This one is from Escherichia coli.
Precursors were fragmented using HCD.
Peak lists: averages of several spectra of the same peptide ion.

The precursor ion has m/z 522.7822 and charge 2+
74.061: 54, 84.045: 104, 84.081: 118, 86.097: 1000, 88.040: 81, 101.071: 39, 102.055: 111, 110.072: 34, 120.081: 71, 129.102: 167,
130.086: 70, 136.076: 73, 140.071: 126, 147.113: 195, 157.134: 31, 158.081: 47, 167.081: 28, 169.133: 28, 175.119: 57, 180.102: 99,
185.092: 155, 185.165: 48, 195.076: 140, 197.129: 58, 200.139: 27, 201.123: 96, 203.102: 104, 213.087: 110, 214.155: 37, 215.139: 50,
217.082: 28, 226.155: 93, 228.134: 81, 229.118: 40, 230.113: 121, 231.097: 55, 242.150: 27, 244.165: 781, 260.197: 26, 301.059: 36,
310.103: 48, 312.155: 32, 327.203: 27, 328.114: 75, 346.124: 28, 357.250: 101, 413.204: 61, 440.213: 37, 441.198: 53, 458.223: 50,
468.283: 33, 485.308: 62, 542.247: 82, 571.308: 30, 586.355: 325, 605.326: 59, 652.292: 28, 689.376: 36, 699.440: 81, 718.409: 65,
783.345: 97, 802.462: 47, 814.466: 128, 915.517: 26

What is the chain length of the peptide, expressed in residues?
9 residues.

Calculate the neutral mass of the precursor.
1043.550 Da, calculated as (m/z − 1.00728) × 2.

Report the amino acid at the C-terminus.
Lysine, written K.

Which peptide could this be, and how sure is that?
ETDLTQIPK (confidence 99%)

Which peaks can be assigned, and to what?
Imm-L/I 86.097; y2 244.165; y5 586.355; y1 147.113; y1-H2O 129.102; y7 814.466; TQ internal 230.113; Imm-K-NH3 84.081; a1 102.055; b2-H2O 213.087; a2 203.102; Imm-E-H2O 84.045; y3 357.250; DL-CO internal 201.123; y2-H2O 226.155; b5-H2O 542.247; Imm-D 88.040; y6 699.440; b3-H2O 328.114; y1-NH3 130.086; y4 485.308; LT-H2O internal 197.129; b2 231.097; Imm-T 74.061; b4-H2O 441.198; LT internal 215.139; DLTQ internal 458.223; DL internal 229.118; Imm-Q 101.071; QI-CO internal 214.155; y4-NH3 468.283; TD internal 217.082; b3 346.124; QI internal 242.150; y8 915.517

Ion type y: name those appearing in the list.
y1, y2, y3, y4, y5, y6, y7 and y8.

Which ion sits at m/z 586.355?
m/z 586.355 is assigned as y5, that is, the last 5 residues (TQIPK), charge 1+.